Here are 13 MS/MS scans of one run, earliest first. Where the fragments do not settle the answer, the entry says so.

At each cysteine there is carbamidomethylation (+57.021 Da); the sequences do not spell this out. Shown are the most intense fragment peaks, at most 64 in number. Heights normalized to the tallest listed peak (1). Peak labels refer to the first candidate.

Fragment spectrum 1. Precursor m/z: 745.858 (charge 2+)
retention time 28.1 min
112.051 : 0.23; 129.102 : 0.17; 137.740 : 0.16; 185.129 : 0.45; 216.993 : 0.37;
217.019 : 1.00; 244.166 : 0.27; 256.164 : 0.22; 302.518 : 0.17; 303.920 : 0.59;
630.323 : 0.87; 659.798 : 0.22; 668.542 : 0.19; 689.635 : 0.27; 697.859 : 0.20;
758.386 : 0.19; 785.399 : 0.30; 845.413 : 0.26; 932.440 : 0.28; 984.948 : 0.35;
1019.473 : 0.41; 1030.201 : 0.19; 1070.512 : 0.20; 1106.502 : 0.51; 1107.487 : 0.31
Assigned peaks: 185.129 b2; 256.164 b3; 630.323 y5; 758.386 y6; 845.413 y7; 932.440 y8; 1019.473 y9; 1106.502 y10
Likeliest peptide: LAAESSSSQPTQ(deam)QR, 55%; else LAAESSSSQPTQQ(deam)R, 40%
Same sequence; the site is what is uncertain.
Protein match: Dystrobrevin alpha (Dtna, Q9D2N4)

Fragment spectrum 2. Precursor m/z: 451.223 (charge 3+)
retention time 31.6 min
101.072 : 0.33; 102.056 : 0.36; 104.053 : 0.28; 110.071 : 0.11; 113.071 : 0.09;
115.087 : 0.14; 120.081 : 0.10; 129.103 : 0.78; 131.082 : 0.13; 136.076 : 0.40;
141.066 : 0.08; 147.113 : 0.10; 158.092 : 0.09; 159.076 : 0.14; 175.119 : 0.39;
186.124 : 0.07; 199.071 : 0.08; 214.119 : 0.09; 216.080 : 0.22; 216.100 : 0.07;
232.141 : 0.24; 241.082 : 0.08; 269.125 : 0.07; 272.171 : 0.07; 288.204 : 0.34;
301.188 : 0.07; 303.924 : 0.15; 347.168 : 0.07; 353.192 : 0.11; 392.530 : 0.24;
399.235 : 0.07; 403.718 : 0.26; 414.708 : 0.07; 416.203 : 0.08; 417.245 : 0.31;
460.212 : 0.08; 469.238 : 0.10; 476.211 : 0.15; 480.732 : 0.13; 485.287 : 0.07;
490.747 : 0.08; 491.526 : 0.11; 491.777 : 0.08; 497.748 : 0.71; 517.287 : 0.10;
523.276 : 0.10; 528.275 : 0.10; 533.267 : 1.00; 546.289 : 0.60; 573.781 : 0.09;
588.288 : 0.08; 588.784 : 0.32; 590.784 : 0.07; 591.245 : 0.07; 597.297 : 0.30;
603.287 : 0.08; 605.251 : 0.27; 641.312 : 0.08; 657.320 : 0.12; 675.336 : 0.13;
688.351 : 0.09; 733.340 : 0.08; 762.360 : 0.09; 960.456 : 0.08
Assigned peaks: 101.072 Imm-Q; 104.053 Imm-M; 131.082 a2; 136.076 Imm-Y; 141.066 b2-H2O; 158.092 y1-NH3; 159.076 b2; 175.119 y1; 216.100 internal SQ; 269.125 b3-H2O; 272.171 y2; 353.192 y6++; 403.718 y7++; 469.238 y8++; 497.748 y9++; 533.267 y10++; 588.288 y11-H2O++; 588.784 y11-NH3++; 597.297 y11++; 688.351 y6-NH3
Likeliest peptide: ASQAGMTGYGRPR, 99%
Modified residues: none
Backbone bonds with an ion: 8 of 12
Protein match: Transgelin (Tagln, P37804)

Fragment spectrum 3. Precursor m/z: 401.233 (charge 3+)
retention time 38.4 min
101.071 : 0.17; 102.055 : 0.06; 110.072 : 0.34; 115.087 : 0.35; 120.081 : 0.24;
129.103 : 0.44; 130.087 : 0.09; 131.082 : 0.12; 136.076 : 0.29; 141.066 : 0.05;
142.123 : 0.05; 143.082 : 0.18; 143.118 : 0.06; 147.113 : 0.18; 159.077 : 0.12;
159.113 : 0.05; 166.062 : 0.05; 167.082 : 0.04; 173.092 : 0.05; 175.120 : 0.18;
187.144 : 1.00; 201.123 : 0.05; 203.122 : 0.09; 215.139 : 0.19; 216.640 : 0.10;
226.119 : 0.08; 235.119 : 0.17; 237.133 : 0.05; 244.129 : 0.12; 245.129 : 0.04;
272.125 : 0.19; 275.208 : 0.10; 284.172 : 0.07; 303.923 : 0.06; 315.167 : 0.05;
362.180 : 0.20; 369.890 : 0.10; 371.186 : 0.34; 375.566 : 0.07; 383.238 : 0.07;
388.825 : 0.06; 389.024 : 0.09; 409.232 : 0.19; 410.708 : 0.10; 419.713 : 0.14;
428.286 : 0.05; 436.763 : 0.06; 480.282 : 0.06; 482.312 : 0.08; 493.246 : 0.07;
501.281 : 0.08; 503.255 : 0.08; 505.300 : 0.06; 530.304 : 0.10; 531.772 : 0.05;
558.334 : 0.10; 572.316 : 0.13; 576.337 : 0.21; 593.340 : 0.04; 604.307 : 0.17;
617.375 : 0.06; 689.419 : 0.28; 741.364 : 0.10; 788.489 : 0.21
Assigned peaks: 102.055 Imm-E; 115.087 a2; 129.103 y1-H2O; 130.087 y1-NH3; 143.082 b2; 147.113 y1; 272.125 internal N(deam)GV; 275.208 y2; 505.300 y4; 530.304 y10++; 576.337 y5; 689.419 y6; 788.489 y7
Likeliest peptide: AAN(deam)GVVLATEKK, 95%
Modified residues: deamidation on N3
Backbone bonds with an ion: 7 of 11
Protein match: Proteasome subunit alpha type-2 (Psma2, P49722)

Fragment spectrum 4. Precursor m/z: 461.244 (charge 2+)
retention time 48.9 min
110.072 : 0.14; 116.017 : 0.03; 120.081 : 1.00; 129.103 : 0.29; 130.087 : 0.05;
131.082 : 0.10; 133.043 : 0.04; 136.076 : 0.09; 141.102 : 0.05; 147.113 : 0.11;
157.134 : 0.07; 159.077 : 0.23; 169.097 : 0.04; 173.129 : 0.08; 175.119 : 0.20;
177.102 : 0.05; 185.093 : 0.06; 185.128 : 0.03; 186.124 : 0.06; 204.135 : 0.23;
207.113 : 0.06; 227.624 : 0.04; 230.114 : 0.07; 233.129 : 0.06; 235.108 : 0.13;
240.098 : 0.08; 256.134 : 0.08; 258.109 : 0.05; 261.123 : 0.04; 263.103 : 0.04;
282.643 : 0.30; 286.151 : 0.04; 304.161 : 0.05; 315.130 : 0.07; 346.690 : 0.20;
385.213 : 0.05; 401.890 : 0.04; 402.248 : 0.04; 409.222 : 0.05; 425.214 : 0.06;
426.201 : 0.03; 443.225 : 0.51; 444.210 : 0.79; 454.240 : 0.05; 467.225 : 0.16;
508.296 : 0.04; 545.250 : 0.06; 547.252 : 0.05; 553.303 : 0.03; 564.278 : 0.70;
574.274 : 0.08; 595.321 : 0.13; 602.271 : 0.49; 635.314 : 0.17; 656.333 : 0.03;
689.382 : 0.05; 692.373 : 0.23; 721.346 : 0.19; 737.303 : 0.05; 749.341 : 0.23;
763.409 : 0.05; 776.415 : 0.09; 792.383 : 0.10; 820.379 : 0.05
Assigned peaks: 120.081 Imm-F; 131.082 a2; 159.077 b2; 175.119 y1; 230.114 b3; 346.690 y6++; 409.222 y3; 595.321 y5; 692.373 y6; 763.409 y7
Likeliest peptide: SAAPSVFSR, 99%
Modified residues: none
Backbone bonds with an ion: 5 of 8
Protein match: Musculoskeletal embryonic nuclear protein 1 (Mustn1, Q99JI1)

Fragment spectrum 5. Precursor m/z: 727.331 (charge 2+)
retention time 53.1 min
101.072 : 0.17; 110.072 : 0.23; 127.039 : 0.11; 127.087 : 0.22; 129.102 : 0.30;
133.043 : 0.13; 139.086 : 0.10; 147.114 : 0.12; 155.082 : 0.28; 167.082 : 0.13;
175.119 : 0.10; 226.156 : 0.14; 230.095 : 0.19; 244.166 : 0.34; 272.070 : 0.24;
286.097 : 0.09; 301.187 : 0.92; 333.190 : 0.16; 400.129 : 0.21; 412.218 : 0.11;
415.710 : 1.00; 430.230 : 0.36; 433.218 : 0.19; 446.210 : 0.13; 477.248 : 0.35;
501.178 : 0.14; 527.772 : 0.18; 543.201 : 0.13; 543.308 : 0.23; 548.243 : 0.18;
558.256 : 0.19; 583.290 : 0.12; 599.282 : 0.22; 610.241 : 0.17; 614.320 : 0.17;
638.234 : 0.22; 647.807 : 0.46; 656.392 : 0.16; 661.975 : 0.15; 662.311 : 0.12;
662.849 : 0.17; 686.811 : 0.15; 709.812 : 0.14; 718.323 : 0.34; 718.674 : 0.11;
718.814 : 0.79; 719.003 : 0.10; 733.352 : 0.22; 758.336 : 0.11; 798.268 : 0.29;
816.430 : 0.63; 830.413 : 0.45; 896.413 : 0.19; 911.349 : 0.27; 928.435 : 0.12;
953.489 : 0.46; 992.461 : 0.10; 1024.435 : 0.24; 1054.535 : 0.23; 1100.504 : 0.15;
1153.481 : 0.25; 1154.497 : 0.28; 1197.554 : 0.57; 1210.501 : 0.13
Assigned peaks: 101.072 Imm-Q; 110.072 Imm-H; 127.087 internal GP-CO; 129.102 y1-H2O; 133.043 a1; 147.114 y1; 155.082 internal GP; 226.156 y2-H2O; 244.166 y2; 272.070 b2-NH3; 301.187 y3; 400.129 b3; 412.218 y4-H2O; 430.230 y4; 477.248 y8++; 501.178 b4; 527.772 y9++; 583.290 y10++; 610.241 a5; 638.234 b5; 656.392 y6; 718.323 parent-H2O++; 718.814 parent-NH3++; 798.268 b6; 816.430 y7; 911.349 b7; 953.489 y8; 1024.435 b8; 1054.535 y9; 1153.481 b9; 1210.501 b10
Likeliest peptide: CQQ(-nh3)THCIIEGPK, 60%; else CQ(-nh3)QTHCIIEGPK, 10%
Same sequence; the site is what is uncertain.

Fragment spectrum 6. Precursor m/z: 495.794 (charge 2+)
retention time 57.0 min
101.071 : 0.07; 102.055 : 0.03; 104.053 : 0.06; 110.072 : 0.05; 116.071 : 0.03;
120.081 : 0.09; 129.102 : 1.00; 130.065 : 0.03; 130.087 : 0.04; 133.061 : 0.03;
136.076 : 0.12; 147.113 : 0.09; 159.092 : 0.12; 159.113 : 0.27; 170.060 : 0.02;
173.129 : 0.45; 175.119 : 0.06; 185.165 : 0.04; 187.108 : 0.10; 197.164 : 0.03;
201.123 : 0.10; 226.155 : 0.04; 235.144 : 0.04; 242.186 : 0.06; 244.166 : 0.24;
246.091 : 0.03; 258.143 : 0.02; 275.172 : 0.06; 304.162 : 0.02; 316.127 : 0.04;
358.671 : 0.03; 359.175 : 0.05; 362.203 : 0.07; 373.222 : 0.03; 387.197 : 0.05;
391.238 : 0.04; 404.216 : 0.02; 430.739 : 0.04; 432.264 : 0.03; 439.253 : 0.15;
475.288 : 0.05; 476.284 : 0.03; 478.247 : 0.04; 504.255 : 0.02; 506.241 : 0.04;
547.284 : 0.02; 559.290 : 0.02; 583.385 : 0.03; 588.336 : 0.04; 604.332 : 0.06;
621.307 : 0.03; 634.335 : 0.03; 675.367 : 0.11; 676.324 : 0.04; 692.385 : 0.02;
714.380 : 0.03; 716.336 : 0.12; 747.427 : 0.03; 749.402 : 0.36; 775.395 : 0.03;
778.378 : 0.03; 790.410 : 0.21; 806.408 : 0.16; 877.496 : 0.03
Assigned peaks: 104.053 Imm-M; 120.081 Imm-F; 129.102 y1-H2O; 130.087 y1-NH3; 147.113 y1; 226.155 y2-H2O; 242.186 b2; 244.166 y2; 246.091 internal GGM; 359.175 internal GGML; 373.222 y3-H2O; 391.238 y3; 430.739 y8-NH3++; 439.253 y8++; 692.385 y6; 747.427 b7; 749.402 y7; 877.496 y8
Likeliest peptide: LKGGMLFPK, 99%
Modified residues: none
Backbone bonds with an ion: 6 of 8
Protein match: Beta-glucuronidase (Gusb, P12265)

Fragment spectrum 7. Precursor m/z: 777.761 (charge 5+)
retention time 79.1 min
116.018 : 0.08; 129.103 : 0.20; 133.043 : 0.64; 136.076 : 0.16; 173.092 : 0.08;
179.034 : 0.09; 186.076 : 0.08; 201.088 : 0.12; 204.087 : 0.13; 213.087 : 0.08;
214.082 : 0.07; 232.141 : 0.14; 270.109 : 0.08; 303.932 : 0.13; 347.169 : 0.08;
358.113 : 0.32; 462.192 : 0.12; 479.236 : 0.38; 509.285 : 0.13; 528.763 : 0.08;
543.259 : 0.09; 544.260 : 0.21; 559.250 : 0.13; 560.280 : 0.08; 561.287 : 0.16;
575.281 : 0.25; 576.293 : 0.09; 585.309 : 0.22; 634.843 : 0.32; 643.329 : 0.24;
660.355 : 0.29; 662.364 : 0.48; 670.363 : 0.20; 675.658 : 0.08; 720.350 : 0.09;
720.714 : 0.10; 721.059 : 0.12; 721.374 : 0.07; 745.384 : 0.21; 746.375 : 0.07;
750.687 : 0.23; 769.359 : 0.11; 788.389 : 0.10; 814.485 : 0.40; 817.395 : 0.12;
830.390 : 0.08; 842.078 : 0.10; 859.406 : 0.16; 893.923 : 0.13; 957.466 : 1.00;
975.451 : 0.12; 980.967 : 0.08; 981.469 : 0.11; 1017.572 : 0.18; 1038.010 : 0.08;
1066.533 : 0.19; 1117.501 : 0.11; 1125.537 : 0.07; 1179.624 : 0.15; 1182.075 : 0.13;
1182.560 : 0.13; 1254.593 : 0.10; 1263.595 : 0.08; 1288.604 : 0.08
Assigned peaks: 133.043 Imm-C(cam); 136.076 Imm-Y; 232.141 y2; 270.109 internal PDG; 347.169 y3; 462.192 y4; 479.236 y9++; 528.763 b9++; 559.250 y10++; 575.281 y5; 585.309 b10++; 634.843 b11++; 670.363 b12++; 745.384 y7; 750.687 b19+++; 788.389 b20+++; 817.395 b21+++; 957.466 y9; 1117.501 y10; 1125.537 b19++; 1182.075 b20++
Likeliest peptide: KPRPTSCQTLVAGYYHTECISGCVCPDGLLDDGR as its M+2 isotope, 90%
Modified residues: only the fixed ones
Backbone bonds with an ion: 14 of 33
Protein match: Mucin-2 (Muc2, Q80Z19)

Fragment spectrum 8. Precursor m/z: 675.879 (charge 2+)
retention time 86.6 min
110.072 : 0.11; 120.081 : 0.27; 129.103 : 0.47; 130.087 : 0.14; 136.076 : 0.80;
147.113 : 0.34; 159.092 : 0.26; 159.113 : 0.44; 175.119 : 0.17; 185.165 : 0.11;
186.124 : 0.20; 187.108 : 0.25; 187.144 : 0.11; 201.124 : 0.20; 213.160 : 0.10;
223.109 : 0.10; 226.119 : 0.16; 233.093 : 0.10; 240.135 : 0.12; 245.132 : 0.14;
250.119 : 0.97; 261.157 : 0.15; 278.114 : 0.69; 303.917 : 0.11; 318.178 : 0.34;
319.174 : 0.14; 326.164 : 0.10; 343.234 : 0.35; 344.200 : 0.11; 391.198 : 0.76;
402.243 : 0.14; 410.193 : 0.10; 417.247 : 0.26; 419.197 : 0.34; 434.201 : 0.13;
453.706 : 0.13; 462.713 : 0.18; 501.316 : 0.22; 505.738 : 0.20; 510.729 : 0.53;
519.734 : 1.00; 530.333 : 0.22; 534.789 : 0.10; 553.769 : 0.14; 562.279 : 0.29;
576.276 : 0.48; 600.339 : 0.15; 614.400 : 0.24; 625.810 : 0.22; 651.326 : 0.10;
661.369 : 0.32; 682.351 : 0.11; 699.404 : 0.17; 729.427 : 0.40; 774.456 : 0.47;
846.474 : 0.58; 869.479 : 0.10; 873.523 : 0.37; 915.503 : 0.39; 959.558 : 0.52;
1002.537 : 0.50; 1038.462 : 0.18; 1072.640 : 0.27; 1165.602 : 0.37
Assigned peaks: 120.081 Imm-F; 129.103 y1-H2O; 130.087 y1-NH3; 136.076 Imm-Y; 147.113 y1; 250.119 a2; 278.114 b2; 343.234 y3; 391.198 b3; 600.339 y5; 699.404 y6; 846.474 y7; 959.558 y8; 1072.640 y9
Likeliest peptide: NYIIFVEQPVK as its M+1 isotope, 99%
Modified residues: none
Backbone bonds with an ion: 7 of 10
Protein match: Carotenoid-cleaving dioxygenase, mitochondrial (Bco2, Q99NF1)

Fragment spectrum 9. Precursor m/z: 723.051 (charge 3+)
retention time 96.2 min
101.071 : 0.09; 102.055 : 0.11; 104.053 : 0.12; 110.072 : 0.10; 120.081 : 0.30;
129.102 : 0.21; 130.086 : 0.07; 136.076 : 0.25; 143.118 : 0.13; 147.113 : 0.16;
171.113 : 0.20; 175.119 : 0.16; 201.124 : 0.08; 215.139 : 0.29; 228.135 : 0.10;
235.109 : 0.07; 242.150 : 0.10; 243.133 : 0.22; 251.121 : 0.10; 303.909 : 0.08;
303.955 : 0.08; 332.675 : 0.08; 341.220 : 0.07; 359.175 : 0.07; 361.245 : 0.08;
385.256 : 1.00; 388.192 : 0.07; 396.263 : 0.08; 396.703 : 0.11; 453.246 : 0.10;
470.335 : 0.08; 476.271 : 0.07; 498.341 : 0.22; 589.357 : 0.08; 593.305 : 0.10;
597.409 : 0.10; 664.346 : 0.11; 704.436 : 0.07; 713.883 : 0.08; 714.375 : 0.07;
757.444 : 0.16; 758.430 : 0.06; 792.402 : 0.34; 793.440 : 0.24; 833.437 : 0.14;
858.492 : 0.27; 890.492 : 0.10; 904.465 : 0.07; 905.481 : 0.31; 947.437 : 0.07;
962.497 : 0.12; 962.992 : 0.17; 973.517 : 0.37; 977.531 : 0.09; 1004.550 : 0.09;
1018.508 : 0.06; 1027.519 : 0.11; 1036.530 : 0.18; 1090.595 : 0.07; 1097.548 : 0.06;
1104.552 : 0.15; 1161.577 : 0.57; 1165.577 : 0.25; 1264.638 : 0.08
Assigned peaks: 101.071 Imm-Q; 102.055 Imm-E; 110.072 Imm-H; 129.102 y1-H2O; 130.086 y1-NH3; 147.113 y1; 215.139 a2; 243.133 b2; 476.271 y4; 589.357 y5; 962.992 y17++; 1018.508 y18-H2O++; 1027.519 y18++
Likeliest peptide: IEELNTQVAVHSEQIQ(deam)ISK, 30%

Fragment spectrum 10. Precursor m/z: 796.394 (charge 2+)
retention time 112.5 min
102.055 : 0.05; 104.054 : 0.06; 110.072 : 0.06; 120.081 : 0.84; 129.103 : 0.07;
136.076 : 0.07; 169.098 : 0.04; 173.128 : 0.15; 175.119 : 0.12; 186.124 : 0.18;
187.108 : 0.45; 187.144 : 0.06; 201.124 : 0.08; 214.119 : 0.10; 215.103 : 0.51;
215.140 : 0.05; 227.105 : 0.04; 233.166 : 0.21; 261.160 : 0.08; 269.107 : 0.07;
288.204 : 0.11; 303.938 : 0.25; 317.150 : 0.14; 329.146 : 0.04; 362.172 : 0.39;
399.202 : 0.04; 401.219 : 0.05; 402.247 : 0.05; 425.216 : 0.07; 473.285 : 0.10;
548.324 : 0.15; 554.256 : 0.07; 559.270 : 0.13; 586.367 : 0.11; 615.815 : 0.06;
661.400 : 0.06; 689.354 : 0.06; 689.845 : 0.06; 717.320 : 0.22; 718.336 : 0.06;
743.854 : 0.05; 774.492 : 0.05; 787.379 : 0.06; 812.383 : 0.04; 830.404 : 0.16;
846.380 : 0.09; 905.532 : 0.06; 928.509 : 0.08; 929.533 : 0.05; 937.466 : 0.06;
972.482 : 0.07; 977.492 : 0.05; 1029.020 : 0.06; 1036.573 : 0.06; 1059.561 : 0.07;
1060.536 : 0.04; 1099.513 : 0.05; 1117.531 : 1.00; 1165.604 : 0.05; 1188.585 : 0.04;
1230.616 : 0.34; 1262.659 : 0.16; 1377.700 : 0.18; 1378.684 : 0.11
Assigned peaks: 102.055 Imm-E; 120.081 Imm-F; 136.076 Imm-Y; 175.119 y1; 187.108 a2; 215.103 b2; 233.166 internal FL-CO; 261.160 internal FL; 362.172 b3; 401.219 internal FLGT(-h2o); 425.216 y3; 554.256 y4; 559.270 y9++; 615.815 y10++; 689.354 y11++; 717.320 y5; 787.379 parent-H2O++; 830.404 y6; 1099.513 y9-H2O; 1117.531 y9; 1230.616 y10; 1377.700 y11
Likeliest peptide: DVFLGT(-h2o)FLYEYSR, 85%
Modified residues: dehydration on T6
Backbone bonds with an ion: 8 of 12
Protein match: Albumin (Alb, P07724)

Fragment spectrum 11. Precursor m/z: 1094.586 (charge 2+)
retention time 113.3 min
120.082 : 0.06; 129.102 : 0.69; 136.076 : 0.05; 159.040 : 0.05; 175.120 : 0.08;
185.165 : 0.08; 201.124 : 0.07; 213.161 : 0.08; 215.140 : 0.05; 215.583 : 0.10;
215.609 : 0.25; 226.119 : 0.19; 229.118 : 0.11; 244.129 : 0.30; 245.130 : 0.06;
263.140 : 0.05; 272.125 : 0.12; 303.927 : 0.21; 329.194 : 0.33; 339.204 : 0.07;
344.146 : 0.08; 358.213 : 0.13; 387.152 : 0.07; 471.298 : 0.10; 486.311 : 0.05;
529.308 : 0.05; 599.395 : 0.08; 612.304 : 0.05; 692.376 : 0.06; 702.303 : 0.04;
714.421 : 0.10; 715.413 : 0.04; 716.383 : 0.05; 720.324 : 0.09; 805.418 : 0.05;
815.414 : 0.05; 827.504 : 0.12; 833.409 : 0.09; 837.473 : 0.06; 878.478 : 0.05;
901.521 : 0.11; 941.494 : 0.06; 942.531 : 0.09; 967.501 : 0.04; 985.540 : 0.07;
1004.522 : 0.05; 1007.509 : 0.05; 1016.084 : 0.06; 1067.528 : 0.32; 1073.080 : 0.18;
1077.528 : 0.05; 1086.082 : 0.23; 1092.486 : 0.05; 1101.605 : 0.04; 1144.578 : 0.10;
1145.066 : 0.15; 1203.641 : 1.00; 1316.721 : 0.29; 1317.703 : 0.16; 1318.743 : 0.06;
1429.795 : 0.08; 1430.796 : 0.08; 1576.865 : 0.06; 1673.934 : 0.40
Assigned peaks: 120.082 Imm-F; 136.076 Imm-Y; 159.040 b1; 175.120 y1; 201.124 internal SI; 229.118 internal LD; 244.129 a2; 245.130 internal PF; 263.140 internal VY; 272.125 b2; 329.194 y3; 358.213 internal PFL; 387.152 b3; 471.298 internal PFLL; 486.311 internal KPFL; 529.308 y5; 612.304 b5; 692.376 y6; 715.413 y13++; 837.473 y15++; 878.478 y8; 901.521 y16++; 985.540 b8; 1007.509 y9; 1086.082 parent-NH3++; 1203.641 y11; 1316.721 y12; 1429.795 y13; 1430.796 y13 isotope; 1576.865 y14; 1673.934 y15
Likeliest peptide: (carb)-DLDKPFLLPVESVYSIPGR, 80%

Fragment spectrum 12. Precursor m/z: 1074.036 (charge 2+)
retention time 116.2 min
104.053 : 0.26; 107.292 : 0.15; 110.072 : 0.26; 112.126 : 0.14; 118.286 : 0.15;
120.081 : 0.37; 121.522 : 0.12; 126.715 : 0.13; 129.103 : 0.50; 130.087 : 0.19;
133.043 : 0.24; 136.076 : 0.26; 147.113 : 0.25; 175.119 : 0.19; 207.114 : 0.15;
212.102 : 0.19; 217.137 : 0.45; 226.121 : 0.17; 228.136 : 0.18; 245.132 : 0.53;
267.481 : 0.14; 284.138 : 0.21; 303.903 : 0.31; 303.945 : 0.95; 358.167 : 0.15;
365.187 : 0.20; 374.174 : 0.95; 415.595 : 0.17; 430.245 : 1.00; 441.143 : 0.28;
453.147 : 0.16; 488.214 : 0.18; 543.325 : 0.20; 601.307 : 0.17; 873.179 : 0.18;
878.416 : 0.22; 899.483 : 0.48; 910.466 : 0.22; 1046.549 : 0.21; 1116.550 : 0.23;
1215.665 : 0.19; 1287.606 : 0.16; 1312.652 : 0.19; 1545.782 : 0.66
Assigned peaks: 104.053 Imm-M; 120.081 Imm-F; 129.103 y1-H2O; 130.087 y1-NH3; 147.113 y1; 212.102 internal NP; 217.137 a2; 226.121 internal PQ; 228.136 internal IN; 245.132 b2; 284.138 internal PW; 374.174 b3; 430.245 y3; 543.325 y4; 601.307 b5; 899.483 y7; 1046.549 y8; 1116.550 y9-NH3; 1545.782 y13
Likeliest peptide: MIEINPDLSSFPQMIPWK as its M+1 isotope, 75%; else MIEIN(deam)PDLSSFPQMIPWK, 15%
The 1 Da shift has two readings: isotope or deamidation.

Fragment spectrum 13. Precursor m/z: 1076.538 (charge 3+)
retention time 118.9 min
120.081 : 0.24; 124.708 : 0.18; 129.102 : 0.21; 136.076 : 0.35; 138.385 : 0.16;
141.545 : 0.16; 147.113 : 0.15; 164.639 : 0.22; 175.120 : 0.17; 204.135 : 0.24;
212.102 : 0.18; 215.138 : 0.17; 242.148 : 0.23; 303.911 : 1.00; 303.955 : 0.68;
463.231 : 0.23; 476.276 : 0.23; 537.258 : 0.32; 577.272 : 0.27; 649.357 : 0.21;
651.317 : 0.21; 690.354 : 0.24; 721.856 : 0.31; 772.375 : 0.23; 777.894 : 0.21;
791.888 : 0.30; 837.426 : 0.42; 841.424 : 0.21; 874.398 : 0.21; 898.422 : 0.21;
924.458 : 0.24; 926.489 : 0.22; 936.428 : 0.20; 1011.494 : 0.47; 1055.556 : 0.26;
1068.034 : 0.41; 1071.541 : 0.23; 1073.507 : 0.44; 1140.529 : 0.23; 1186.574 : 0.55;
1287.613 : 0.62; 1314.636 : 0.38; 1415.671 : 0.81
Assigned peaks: 120.081 Imm-F; 129.102 y1-H2O; 147.113 y1; 204.135 y2; 242.148 internal LQ; 463.231 y4; 537.258 b8++; 577.272 y5; 690.354 y6; 721.856 b11++; 772.375 b12++; 791.888 b13-H2O++; 837.426 y7; 841.424 b14-H2O++; 924.458 y8; 926.489 b16-H2O++; 1011.494 y9; 1073.507 b8; 1140.529 y10; 1186.574 b9; 1287.613 y11; 1314.636 b10; 1415.671 y13
Likeliest peptide: RLEQW(diox)AQELQQTGVLGAFESSFLNMQGK, 80%

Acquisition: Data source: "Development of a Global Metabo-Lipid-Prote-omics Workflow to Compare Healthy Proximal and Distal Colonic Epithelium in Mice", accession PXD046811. Derived from Mus musculus. The sample: genotype: wild type; health: healthy. Protease used: trypsin. Fragmentation: HCD; instrument: Q Exactive HF-X.